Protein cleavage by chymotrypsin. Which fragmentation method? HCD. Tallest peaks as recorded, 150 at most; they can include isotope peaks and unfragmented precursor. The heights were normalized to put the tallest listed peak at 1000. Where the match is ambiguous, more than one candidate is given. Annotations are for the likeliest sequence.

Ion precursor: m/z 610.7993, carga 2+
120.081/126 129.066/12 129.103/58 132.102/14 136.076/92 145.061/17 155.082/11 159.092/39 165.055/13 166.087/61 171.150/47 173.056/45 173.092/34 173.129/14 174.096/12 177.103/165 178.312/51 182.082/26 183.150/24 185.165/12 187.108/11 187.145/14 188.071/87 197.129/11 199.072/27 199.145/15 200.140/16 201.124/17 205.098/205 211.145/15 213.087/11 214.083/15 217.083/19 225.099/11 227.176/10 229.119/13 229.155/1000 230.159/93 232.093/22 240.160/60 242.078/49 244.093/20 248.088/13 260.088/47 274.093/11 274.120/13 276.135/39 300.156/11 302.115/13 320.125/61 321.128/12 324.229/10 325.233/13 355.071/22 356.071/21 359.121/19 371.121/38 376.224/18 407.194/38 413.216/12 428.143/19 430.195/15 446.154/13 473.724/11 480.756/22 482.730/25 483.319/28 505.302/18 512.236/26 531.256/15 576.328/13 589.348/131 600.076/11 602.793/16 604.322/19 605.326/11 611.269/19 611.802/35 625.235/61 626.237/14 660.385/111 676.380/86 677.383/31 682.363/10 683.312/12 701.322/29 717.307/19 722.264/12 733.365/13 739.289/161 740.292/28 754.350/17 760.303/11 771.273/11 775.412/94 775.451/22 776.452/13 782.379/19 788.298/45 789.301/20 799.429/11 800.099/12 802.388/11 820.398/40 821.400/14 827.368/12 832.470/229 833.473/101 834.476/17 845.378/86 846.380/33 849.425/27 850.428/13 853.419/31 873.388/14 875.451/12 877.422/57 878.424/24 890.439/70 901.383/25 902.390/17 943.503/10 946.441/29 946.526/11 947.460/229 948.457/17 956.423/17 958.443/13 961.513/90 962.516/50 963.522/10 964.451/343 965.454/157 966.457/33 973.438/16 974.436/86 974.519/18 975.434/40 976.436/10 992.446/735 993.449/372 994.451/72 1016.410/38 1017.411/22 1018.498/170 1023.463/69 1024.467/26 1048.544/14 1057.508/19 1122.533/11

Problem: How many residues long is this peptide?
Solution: It has 12 residues.

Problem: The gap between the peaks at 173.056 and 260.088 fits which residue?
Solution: The gap comes to 87.032. The residue that fits is serine (S), residue mass 87.032.

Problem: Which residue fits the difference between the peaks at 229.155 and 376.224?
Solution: gap=147.069; residue=phenylalanine (F); residue mass=147.068

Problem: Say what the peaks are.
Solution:
120.08 → imm F
132.10 → y(1)
145.06 → a(2)
173.06 → b(2)
177.10 → int GF-CO
199.07 → int SE-H2O
205.10 → int GF
211.15 → y(2)-H2O
217.08 → int SE
229.16 → y(2)
230.16 → y(2) M+1
232.09 → a(3)
242.08 → b(3)-H2O
260.09 → b(3)
371.12 → b(4)-H2O
376.22 → y(3)
428.14 → b(5)-H2O
446.15 → b(5)
676.38 → y(6)
677.38 → y(6) M+1
683.31 → b(7)-H2O
701.32 → b(7)
775.45 → y(7)
776.45 → y(7) M+1
827.37 → b(9)-H2O
832.47 → y(8)
833.47 → y(8) M+1
834.48 → y(8) M+2
845.38 → b(9)
846.38 → b(9) M+1
943.50 → y(9)-H2O
961.51 → y(9)
962.52 → y(9) M+1
963.52 → y(9) M+2
964.45 → a(10)
965.45 → a(10) M+1
966.46 → a(10) M+2
974.44 → b(10)-H2O
975.43 → b(10)-H2O M+1
976.44 → b(10)-H2O M+2
992.45 → b(10)
993.45 → b(10) M+1
994.45 → b(10) M+2
1048.54 → y(10)

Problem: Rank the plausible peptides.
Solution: DGSEGVRSGFPL (99%)

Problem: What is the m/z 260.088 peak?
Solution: Ion: b(3). m/z: 260.088. Corresponds to the first 3 residues (DGS), charge 1+.

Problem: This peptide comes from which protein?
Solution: Collagen alpha-3(VI) chain (COL6A3, P12111), residues 1035 to 1046.